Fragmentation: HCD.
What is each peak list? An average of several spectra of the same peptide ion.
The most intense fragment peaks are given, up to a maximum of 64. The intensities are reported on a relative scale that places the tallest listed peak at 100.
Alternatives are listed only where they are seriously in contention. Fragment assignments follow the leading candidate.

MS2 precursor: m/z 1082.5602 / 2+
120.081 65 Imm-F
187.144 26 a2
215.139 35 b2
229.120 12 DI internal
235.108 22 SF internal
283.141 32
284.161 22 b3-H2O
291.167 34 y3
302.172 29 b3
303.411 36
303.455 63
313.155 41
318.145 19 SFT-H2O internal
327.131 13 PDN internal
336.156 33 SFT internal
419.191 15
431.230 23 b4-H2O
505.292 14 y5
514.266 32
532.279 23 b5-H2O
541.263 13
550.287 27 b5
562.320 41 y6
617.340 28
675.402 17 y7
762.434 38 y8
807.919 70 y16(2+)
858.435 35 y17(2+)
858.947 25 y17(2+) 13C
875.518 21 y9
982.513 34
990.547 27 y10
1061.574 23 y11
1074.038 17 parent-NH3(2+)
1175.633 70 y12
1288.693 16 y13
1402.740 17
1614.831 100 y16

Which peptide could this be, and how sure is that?
1) TLSFTPDNINADISLGTLSGK	almost certain